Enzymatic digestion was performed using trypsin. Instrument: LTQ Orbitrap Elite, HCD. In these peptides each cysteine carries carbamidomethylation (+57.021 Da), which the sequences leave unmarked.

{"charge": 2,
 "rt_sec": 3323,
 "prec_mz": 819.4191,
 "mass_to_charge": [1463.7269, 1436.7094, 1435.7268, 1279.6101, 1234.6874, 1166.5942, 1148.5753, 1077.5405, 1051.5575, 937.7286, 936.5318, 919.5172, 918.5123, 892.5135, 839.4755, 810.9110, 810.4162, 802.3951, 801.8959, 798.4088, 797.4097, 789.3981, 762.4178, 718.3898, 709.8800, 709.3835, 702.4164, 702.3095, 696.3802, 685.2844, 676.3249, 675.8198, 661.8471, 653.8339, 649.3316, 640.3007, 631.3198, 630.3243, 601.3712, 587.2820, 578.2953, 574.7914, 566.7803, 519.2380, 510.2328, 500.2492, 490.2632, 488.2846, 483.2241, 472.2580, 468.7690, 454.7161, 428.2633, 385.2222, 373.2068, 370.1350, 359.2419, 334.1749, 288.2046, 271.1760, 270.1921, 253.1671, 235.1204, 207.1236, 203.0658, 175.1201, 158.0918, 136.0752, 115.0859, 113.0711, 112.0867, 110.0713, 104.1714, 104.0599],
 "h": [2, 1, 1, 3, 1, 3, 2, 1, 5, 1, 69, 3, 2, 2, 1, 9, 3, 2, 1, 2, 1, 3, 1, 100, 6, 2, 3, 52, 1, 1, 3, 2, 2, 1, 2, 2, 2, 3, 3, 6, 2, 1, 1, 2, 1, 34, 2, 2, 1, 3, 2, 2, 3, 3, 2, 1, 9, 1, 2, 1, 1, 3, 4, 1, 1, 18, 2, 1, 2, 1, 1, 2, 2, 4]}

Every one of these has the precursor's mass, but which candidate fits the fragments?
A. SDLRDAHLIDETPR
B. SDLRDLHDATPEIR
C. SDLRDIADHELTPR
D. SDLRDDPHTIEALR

(D)
The matched b and y ions number 9 for A, 11 for B, 9 for C and 21 for D.

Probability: 99%
Identified fragments:
m/z 110.0713: H immonium
m/z 112.0867: R-NH3 immonium
m/z 158.0918: y1-NH3+
m/z 175.1201: y1+
m/z 203.0658: b2+
m/z 207.1236: internal-PH-CO
m/z 235.1204: internal-PH
m/z 270.1921: y2-H2O+
m/z 271.1760: y2-NH3+
m/z 288.2046: y2+
m/z 359.2419: y3+
m/z 385.2222: internal-DLR
m/z 468.7690: y8++
m/z 472.2580: b4+
m/z 488.2846: y4+
m/z 500.2492: internal-DLRD
m/z 510.2328: b9-H2O++
m/z 519.2380: b9++
m/z 566.7803: b10-H2O++
m/z 574.7914: y10-H2O++
m/z 578.2953: internal-PHTIE
m/z 587.2820: b5+
m/z 601.3712: y5+
m/z 640.3007: b11++
m/z 649.3316: internal-PHTIEA
m/z 661.8471: y11++
m/z 675.8198: b12++
m/z 676.3249: b12++ M+1
m/z 685.2844: b6-NH3+
m/z 702.3095: b6+
m/z 702.4164: y6+
m/z 709.3835: y12-H2O++
m/z 709.8800: y12-NH3++
m/z 718.3898: y12++
m/z 810.4162: precursor-H2O++
m/z 810.9110: precursor-NH3++
m/z 839.4755: y7+
m/z 918.5123: y8-H2O+
m/z 936.5318: y8+
m/z 1051.5575: y9+
m/z 1148.5753: y10-H2O+
m/z 1166.5942: y10+
m/z 1435.7268: a13+
m/z 1463.7269: b13+